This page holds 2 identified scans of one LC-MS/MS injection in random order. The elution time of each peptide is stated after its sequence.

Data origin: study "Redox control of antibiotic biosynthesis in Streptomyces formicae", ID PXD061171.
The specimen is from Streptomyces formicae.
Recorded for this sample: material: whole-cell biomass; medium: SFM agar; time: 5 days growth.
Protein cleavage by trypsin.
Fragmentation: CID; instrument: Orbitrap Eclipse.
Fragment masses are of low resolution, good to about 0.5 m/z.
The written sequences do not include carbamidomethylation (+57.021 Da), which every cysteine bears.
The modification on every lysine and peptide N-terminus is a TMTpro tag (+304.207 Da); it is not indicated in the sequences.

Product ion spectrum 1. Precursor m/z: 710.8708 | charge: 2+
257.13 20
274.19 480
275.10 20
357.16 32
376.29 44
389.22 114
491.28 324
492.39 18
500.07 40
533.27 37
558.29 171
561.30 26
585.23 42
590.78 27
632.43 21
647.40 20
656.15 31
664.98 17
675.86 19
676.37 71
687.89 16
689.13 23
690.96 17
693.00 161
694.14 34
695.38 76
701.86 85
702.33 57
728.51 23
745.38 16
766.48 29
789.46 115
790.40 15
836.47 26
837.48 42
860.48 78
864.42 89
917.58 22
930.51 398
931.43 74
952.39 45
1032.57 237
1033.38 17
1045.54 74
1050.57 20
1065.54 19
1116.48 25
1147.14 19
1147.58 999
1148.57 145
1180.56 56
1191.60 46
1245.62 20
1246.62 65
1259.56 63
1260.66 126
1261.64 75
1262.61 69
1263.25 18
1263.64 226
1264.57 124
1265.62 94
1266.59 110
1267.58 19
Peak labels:
mz,ion
274.19,y2 +VR
389.22,y3 +D
561.30,y5 +GD
632.43,y6 +A
930.51,y9 +GQI
1045.54,y10 +D
376.29,b1 +A
491.28,b2 +D
676.37,b4 +GQ
789.46,b5 +I
860.48,b6 +A
917.58,b7 +G
1032.57,b8 +D
1147.58,b9 +D
1246.62,b10 +V
701.86,prec-18^2
492.39,b2 13C
790.40,b5 13C
931.43,y9 13C
1033.38,b8 13C
1148.57,b9 13C
Ranked matches:
1. ADGQIAGDDVR - 0.99
tR = 44.5 min

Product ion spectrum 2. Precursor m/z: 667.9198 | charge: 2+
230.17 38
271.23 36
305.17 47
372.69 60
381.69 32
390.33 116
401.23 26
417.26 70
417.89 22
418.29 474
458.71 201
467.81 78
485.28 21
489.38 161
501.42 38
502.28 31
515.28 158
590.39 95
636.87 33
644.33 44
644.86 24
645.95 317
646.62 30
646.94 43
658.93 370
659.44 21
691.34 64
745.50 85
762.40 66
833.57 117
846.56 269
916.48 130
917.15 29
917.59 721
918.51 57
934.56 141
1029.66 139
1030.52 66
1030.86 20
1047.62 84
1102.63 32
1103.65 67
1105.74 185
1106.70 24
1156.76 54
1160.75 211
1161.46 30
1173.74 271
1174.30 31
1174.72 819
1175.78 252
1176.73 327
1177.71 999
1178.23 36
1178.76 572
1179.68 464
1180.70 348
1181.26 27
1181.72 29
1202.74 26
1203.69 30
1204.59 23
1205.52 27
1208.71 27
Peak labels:
mz,ion
401.23,y3 +LLR
745.50,y7
846.56,y8 +T
917.59,y9 +A
418.29,b1 +L
489.38,b2 +A
590.39,b3 +T
691.34,b4 +T
762.40,b5 +A
833.57,b6 +A
934.56,b7 +T
1047.62,b8 +L
1160.75,b9 +L
271.23,y2-17
485.28,y4-17
916.48,b7-18
1029.66,b8-18
390.33,a1
658.93,prec-18^2
918.51,y9 13C
1030.52,b8-18 13C
Ranked matches:
1. LATTAATLLR - 0.99
tR = 78.9 min